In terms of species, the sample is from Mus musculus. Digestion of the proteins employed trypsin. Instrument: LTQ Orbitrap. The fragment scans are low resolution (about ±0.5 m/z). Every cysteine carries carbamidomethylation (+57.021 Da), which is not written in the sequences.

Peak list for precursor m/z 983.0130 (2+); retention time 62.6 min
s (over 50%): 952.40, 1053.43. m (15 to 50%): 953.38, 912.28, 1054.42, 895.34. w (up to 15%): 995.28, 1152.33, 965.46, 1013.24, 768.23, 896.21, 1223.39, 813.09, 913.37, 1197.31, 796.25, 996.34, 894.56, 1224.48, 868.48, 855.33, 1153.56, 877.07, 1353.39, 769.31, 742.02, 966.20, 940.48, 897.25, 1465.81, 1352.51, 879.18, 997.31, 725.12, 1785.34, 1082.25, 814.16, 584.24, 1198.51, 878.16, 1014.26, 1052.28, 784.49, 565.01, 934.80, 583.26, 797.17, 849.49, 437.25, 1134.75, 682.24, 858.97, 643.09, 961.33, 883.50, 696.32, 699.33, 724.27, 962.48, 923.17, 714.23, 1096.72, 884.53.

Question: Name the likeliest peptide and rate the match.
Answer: VNQSALEAVTPSPSFQQR[Label:13C(6)]
Reliability: 99%

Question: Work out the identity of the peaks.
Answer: 584.24 y4, 768.23 y6, 855.33 y7, 952.40 y8, 1053.43 y9, 1152.33 y10, 1223.39 y11, 1352.51 y12, 742.02 b7, 813.09 b8, 912.28 b9, 1013.24 b10, 1197.31 b12, 725.12 b7-NH3, 796.25 b8-NH3, 895.34 b9-NH3, 995.28 b10-H2O, 1353.39 a14, 769.31 y6 13C, 797.17 b8-NH3 13C, 814.16 b8 13C, 896.21 b9-NH3 13C, 913.37 b9 13C, 953.38 y8 13C, 1014.26 b10 13C, 1054.42 y9 13C, 1224.48 y11 13C

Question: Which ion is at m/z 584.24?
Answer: m/z 584.24 is labelled y4, which refers to the last 4 residues (FQQR), charge 1+.

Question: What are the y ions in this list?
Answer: y4, y6, y7, y8, y9, y10, y11 and y12.